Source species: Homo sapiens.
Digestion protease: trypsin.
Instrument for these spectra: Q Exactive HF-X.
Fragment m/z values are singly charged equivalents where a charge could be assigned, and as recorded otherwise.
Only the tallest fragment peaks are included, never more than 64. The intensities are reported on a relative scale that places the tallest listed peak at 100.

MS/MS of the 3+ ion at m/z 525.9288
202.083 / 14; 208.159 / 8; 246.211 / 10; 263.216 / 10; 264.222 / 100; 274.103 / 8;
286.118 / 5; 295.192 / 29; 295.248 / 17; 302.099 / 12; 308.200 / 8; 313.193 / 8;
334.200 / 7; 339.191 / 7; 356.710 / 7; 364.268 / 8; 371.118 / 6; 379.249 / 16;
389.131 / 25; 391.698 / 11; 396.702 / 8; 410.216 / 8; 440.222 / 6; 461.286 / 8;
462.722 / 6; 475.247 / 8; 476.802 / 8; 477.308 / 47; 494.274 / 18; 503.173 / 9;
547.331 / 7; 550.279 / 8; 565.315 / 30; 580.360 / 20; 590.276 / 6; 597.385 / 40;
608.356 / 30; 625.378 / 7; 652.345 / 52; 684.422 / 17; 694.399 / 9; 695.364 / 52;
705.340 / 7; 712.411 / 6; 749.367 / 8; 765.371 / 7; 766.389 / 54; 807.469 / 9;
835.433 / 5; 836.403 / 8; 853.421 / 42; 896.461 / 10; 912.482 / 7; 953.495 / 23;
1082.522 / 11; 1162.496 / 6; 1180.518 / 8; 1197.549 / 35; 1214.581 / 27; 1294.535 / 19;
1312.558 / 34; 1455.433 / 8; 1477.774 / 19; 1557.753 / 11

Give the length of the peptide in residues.
Residue count: 13.

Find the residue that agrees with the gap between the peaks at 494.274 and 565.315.
The step is 71.041; alanine (A) has residue mass 71.037 and matches it.

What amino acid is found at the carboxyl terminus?
The residue is lysine (K).

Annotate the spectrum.
y2	264.222
y3	379.249
y4	494.274
y5	565.315
y6	652.345
y7	766.389
y8	853.421
b2	295.248
b7++	462.722
b11	1312.558
y2-H2O	246.211
y7-NH3	749.367
y8-NH3	836.403
b3-H3PO4	364.268
b5-H3PO4	625.378
b5-H2O	705.340
b5-H3PO4++	313.193
b6-H3PO4	712.411
b6-H3PO4++	356.710
b10-NH3	1180.518
b10-H3PO4++	550.279
b11-H3PO4	1214.581
b11-H2O	1294.535
SN internal	202.083
SAD internal	274.103
ADD internal	302.099
SADD internal	389.131

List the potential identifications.
R(+6.02)K(+4.03)S(+79.97)NFSNSADDIK(+4.03) 99%

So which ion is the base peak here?
The peak at m/z 264.222 is the ion y2, which here means the last 2 residues (IK), charge 1+.

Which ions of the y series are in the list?
y2, y3, y4, y5, y6, y7 and y8.

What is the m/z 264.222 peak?
The peak at m/z 264.222 is y2: the last 2 residues (IK), charge 1+.

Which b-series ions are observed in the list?
b2, b7 and b11.